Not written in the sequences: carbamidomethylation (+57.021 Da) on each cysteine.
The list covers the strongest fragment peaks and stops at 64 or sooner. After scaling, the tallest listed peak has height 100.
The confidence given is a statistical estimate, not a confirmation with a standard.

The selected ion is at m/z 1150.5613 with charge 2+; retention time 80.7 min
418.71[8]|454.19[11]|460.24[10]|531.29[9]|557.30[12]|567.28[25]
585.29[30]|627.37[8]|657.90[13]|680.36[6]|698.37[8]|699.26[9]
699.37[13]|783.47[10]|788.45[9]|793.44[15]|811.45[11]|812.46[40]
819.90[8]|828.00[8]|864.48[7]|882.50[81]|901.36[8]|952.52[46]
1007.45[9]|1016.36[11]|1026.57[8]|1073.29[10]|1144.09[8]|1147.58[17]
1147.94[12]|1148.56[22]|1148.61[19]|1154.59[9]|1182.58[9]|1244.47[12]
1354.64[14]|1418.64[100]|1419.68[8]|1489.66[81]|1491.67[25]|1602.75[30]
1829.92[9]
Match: EGEGVLLLAPWEEYFM(ox)SSVK [0.90]
Modifications: oxidation on M16; Formula: C106H158N22O33S; Share of listed intensity explained: 54%; Bonds covered: 5 of 19; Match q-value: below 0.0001; Measured neutral mass: 2299.108 Da
Assigned peaks: {"454.19": "b5-H2O", "557.30": "a6", "567.28": "y5", "585.29": "b6", "680.36": "b7-H2O", "698.37": "b7", "783.47": "a8", "793.44": "b8-H2O", "811.45": "b8", "864.48": "b9-H2O", "882.50": "b9", "1354.64": "y11-CH4SO", "1418.64": "y11", "1489.66": "y12", "1602.75": "y13"}

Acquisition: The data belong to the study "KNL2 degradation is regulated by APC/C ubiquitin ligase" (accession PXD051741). The sample material stems from Arabidopsis thaliana. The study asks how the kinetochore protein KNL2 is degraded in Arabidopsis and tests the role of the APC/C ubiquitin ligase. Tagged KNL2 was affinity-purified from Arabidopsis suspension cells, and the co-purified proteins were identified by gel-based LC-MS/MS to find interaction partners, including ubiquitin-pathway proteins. Sample conditions: extract: IgG bead affinity purification, in-gel tryptic digest. Digestion was done with trypsin. Source instrument: maXis.